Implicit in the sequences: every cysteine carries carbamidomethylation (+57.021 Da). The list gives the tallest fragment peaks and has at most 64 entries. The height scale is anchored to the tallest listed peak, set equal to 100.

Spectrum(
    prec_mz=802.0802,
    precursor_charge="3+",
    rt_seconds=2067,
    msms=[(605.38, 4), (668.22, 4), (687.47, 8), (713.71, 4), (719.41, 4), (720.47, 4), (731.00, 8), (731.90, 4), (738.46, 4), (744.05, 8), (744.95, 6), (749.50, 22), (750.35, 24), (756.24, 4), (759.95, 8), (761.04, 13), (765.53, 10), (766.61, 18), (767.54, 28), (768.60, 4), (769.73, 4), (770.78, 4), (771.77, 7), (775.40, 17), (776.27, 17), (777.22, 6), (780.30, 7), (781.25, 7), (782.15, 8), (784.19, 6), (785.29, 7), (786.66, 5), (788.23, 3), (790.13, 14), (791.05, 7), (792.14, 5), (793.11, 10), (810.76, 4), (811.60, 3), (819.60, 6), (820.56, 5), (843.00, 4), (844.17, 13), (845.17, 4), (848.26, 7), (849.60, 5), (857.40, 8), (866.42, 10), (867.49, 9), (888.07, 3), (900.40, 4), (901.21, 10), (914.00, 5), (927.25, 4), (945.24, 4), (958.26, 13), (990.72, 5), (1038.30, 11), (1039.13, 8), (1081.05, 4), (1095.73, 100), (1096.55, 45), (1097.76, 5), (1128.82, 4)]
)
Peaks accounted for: [(731.00, "y20+++"), (744.05, "y14++"), (765.53, "b14-H2O++"), (844.17, "y16++"), (857.40, "y8"), (958.26, "y18++"), (1038.30, "y19++"), (1095.73, "y20++")]
Peptide: TLDCDLSILTMGVKPESGLAQR [90%]
Modifications: only the fixed ones
Calculated monoisotopic mass: 2403.2138 Da
Mass error: +2.1 ppm
Matched intensity: 27%
Bonds covered: 6 of 21
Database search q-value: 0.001
Residues the ladder does not order: T1-L2, D5-L6, S7-I8, L9-K14, P15-R22

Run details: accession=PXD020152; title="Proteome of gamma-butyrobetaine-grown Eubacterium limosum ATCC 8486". Sampled organism(s): Eubacterium limosum. Sample details: strain: ATCC 8486; genome: CP019962.1; material: cells; treatment: gamma-butyrobetaine as growth substrate; dose: 50 mM; medium: defined anaerobic low salt medium. Digestion was done with trypsin. Acquisition instrument: Orbitrap Fusion. Fragment tolerance: 0.5 m/z.